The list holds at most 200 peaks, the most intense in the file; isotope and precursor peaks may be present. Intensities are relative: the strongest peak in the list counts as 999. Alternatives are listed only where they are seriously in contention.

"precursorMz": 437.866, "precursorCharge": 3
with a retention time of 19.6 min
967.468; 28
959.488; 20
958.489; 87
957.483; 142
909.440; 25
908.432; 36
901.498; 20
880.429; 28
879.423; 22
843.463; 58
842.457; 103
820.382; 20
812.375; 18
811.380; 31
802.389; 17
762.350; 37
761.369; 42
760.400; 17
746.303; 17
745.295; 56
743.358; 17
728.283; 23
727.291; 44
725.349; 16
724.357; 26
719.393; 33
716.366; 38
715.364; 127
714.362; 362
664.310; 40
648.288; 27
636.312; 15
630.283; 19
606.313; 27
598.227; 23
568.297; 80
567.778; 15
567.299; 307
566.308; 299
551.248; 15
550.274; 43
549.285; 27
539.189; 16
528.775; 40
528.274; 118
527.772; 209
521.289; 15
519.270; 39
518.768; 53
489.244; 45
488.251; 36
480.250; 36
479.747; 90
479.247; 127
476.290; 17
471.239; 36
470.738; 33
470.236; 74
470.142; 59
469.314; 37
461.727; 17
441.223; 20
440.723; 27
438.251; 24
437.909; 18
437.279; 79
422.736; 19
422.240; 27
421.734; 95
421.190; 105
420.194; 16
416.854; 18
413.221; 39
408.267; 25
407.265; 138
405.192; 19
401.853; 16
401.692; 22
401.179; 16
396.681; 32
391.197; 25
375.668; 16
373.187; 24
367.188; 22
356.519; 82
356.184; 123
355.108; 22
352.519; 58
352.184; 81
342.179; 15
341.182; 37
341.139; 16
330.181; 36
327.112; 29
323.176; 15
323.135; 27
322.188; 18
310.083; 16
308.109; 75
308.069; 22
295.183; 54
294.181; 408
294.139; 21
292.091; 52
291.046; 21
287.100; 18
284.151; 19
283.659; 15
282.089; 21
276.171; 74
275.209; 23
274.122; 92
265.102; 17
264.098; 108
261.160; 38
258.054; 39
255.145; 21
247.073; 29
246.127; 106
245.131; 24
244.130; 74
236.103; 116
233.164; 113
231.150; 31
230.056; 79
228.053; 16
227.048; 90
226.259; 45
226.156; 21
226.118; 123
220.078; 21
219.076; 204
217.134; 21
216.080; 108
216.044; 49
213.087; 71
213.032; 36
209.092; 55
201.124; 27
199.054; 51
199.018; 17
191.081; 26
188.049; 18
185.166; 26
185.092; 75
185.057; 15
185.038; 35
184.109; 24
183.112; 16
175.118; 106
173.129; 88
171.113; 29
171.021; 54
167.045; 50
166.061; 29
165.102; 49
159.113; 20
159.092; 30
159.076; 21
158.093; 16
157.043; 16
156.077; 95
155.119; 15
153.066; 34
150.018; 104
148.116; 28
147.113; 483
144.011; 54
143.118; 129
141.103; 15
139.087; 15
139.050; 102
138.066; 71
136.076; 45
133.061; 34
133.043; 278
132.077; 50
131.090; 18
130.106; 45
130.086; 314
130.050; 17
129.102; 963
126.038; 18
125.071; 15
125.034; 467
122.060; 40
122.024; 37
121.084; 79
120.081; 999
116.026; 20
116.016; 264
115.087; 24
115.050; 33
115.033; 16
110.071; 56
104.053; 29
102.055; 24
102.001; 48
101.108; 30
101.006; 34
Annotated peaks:
101.108 → imm(K)
120.081 → imm(F)
121.084 → imm(F) iso1
129.102 → y1-H2O
130.086 → y1-NH3
130.106 → y1-H2O iso1
131.090 → y1-NH3 iso1
133.043 → imm(C(cam))
147.113 → y1
148.116 → y1 iso1
230.056 → a2
258.054 → b2
276.171 → y2-H2O
284.151 → y4 2+
294.181 → y2
295.183 → y2 iso1
327.112 → a3
341.182 → PDK internal
352.184 → y8 3+
352.519 → y8 3+ iso1
355.108 → b3
391.197 → DKF internal
407.265 → y3
408.267 → y3 iso1
413.221 → y6-NH3 2+
421.190 → FC(cam)L internal
421.734 → y6 2+
470.236 → y7-H2O 2+
470.738 → y7-H2O 2+ iso1
471.239 → y7-H2O 2+ iso2
479.247 → y7 2+
479.747 → y7 2+ iso1
480.250 → y7 2+ iso2
488.251 → PDKF internal
518.768 → y8-H2O 2+
519.270 → y8-H2O 2+ iso1
527.772 → y8 2+
528.274 → y8 2+ iso1
528.775 → y8 2+ iso2
549.285 → y4-H2O
550.274 → y4-NH3
567.299 → y4
598.227 → b5
714.362 → y5
715.364 → y5 iso1
716.366 → y5 iso2
727.291 → b6-H2O
745.295 → b6
746.303 → b6 iso1
761.369 → PDKFC(cam)L internal
842.457 → y6
843.463 → y6 iso1
957.483 → y7
958.489 → y7 iso1
959.488 → y7 iso2
Assignment: N(-nh3)C(cam)PDKFC(cam)LFK
Probability: 90%
Modified residues: ammonia loss on N1, carbamidomethylation on C2 and carbamidomethylation on C7; Backbone bonds with an ion: 8 of 9; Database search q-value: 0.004; Stretches of unproven order: N1-C2

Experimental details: The protease used was trypsin. The data come from Orbitrap Exploris 480.